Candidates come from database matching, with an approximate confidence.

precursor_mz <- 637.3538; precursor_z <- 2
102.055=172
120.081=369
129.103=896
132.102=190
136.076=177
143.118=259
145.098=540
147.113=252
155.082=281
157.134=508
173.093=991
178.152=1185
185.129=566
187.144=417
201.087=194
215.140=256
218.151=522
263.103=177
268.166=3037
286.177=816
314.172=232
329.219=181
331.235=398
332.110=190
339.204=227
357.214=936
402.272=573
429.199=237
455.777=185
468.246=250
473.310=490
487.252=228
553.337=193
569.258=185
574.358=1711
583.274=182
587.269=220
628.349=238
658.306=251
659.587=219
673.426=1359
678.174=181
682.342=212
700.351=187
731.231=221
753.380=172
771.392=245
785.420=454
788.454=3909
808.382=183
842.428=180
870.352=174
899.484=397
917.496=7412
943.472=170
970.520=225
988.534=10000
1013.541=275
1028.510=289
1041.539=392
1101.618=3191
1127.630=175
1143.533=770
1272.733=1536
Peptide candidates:
- ATLAEDVTAALAK (prob. 99%)
Mods: none | Elemental formula: C55H96N14O20 | Calculated mass: 1272.6925 Da | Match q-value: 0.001 | From protein: Microtubule-associated protein 2 (MAP2, P11137) | Residues: 1812-1824 | Protein's organism: Homo sapiens | Precursor neutral mass: 1272.693 Da | Order not fixed by the main ion series: A1-T2
Peak assignments: [(102.06, "immonium E"), (129.10, "y1-H2O+"), (145.10, "a2+"), (147.11, "y1+"), (155.08, "b2-H2O+"), (157.13, "int(LA-CO)"), (173.09, "b2+"), (185.13, "int(LA)"), (187.14, "int(TL-CO)"), (201.09, "int(AE)"), (215.14, "int(TL)"), (218.15, "y2+"), (268.17, "b3-H2O+"), (286.18, "b3+"), (314.17, "int(LAE)"), (329.22, "a4+"), (331.24, "y3+"), (339.20, "b4-H2O+"), (357.21, "b4+"), (402.27, "y4+"), (429.20, "int(LAED)"), (468.25, "b5-H2O+"), (473.31, "y5+"), (574.36, "y6+"), (583.27, "b6-H2O+"), (628.35, "precursor-H2O++"), (673.43, "y7+"), (682.34, "b7-H2O+"), (700.35, "b7+"), (788.45, "y8+"), (899.48, "y9-H2O+"), (917.50, "y9+"), (943.47, "b10+"), (970.52, "y10-H2O+"), (988.53, "y10+"), (1101.62, "y11+")]

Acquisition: The sample under study is from Homo sapiens. Immunopeptidomics of the human ECN90 beta-cell line, resting or exposed to interferon-alpha, to see how the cytokine changes the HLA class I peptide repertoire. Only interferon-alpha-treated runs are present in this subset, with biological replicates split into odd and even HPLC fractions. Conditions of this sample: strain: ECN90 beta-cell line; material: pancreatic beta cells; treatment: interferon-alpha; fraction: odd HPLC fractions pool. Sample preparation did not include digestion with a protease. The instrument was Q Exactive HF.